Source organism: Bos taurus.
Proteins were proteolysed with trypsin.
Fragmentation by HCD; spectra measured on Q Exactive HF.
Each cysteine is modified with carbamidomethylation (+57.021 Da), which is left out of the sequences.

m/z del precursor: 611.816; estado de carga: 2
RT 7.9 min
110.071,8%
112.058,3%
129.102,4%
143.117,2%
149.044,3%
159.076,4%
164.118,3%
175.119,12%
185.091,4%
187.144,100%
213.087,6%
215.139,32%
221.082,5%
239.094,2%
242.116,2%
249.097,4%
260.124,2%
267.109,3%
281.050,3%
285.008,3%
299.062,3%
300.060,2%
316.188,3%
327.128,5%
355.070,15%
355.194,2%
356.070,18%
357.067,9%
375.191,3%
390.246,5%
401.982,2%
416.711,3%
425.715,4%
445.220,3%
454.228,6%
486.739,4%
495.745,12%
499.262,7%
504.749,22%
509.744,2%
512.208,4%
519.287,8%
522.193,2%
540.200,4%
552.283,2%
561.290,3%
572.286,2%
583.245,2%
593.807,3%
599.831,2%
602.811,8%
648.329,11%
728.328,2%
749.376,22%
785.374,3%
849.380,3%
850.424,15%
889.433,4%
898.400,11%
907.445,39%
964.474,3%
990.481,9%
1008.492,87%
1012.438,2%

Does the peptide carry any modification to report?
No, there is none to report.

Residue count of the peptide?
Length: 11 residues.

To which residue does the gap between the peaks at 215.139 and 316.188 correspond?
A gap of 101.049 fits threonine (T), residue mass 101.048.

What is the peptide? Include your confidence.
  TLTGTTEESKR | 99%

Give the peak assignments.
159.08: internal TG, 175.12: y1, 187.14: a2, 215.14: b2, 260.12: internal TGT, 316.19: b3, 355.19: b4-H2O, 375.19: y6²⁺, 390.25: y3, 416.71: y7-H2O²⁺, 425.72: y7²⁺, 445.22: y8-H2O²⁺, 454.23: y8²⁺, 495.75: y9-H2O²⁺, 504.75: y9²⁺, 519.29: y4, 552.28: y10-H2O²⁺, 561.29: y10²⁺, 602.81: parent-H2O²⁺, 648.33: y5, 749.38: y6, 850.42: y7, 889.43: y8-H2O, 907.45: y8, 990.48: y9-H2O, 1008.49: y9

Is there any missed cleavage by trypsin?
Yes, 1; the enzyme did not cut after K10.

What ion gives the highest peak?
The ion a2 gives the peak at m/z 187.144; it corresponds to the first 2 residues (TL), charge 1+, minus CO.

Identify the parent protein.
Collagen alpha-3(VI) chain (COL6A3, A0AAA9SV57), residues 625 to 635.